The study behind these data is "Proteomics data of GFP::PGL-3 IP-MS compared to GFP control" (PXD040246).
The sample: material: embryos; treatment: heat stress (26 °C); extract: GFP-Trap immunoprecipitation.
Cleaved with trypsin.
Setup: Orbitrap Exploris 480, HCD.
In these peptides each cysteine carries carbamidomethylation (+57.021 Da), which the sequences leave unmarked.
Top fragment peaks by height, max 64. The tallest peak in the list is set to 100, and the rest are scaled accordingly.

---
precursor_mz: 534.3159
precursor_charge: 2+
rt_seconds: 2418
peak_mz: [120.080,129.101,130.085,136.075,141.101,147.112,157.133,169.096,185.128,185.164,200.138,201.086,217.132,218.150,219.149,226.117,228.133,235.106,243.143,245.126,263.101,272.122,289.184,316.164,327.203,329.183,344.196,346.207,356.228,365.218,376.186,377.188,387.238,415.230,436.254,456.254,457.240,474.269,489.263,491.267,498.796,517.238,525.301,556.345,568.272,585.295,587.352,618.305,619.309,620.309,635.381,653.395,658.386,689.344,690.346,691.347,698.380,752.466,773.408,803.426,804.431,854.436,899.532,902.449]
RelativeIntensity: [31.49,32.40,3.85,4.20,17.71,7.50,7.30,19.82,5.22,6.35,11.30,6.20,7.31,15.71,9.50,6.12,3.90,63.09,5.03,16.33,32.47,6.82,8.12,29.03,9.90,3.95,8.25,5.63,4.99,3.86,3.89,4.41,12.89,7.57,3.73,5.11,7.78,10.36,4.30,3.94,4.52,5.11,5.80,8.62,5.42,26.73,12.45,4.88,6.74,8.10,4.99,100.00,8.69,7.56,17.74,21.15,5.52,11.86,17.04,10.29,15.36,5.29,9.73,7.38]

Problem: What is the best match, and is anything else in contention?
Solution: APFVPPGLAAK
Estimated confidence: almost certain, 99%

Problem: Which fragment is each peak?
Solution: [(653.395, "y7"), (129.101, "y1-H2O"), (120.080, "immonium F"), (316.164, "b3"), (169.096, "b2"), (141.101, "a2"), (218.150, "y2"), (387.238, "a4"), (752.466, "y8"), (200.138, "y2-H2O"), (327.203, "y7++"), (899.532, "y9"), (556.345, "y6"), (344.196, "internal PFV"), (289.184, "y3"), (415.230, "b4"), (147.112, "y1"), (525.301, "p-H2O++"), (498.796, "y10++"), (365.218, "internal PPGL"), (130.085, "y1-NH3"), (436.254, "internal PPGLA")]

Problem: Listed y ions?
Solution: y1, y2, y3, y6, y7, y8, y9 and y10.

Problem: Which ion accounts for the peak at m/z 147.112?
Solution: Identity of m/z 147.112: y1 - the last residue (K), charge 1+.

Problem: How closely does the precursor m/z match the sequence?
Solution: That is an error of -0.3 ppm, since the calculated m/z is 534.3160.

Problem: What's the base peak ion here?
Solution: Ion: y7. m/z: 653.395. Corresponds to the last 7 residues (PPGLAAK), charge 1+.